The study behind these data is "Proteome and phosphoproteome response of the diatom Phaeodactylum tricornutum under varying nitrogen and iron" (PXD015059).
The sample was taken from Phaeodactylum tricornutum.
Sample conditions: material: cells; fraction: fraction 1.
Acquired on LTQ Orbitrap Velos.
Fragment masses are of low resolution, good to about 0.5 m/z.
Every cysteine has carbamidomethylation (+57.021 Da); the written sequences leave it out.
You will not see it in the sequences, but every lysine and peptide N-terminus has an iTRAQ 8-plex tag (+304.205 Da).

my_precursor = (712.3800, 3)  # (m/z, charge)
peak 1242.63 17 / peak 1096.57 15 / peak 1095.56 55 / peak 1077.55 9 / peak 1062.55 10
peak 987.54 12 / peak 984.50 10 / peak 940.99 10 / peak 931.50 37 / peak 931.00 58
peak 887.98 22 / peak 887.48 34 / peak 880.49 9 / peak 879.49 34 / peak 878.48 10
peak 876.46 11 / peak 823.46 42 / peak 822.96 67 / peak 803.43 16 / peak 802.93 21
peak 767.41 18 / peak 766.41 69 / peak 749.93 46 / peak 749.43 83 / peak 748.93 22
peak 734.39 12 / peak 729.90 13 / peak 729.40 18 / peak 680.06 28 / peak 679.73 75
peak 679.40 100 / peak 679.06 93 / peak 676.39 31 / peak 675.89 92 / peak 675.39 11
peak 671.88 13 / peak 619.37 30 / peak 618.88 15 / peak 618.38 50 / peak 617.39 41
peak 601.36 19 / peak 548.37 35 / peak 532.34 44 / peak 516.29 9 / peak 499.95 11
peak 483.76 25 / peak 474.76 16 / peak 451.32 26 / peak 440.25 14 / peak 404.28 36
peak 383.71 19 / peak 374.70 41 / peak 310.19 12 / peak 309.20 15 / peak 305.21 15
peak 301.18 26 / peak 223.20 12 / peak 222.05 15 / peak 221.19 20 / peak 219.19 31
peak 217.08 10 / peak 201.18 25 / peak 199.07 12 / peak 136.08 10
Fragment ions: 451.32 = y1, 766.41 = y3, 383.71 = y3++, 879.49 = y4, 440.25 = y4++, 483.76 = y5++, 1095.56 = y6, 548.37 = y6++, 822.96 = y10++, 887.48 = y11++, 878.48 = y11-H2O++, 676.39 = b9-H2O++, 729.40 = b10-H3PO4++, 679.73 = p-H3PO4+++, 767.41 = y3 13C, 880.49 = y4 13C, 1096.57 = y6 13C
Leading candidate: GERILS[Phospho]ESLWEK
ID confidence: 75%
Close rivals: GERILSES[Phospho]LWEK, probability 20%
Too few site-determining ions to place the modification firmly.
Precursor neutral mass: 2134.118 Da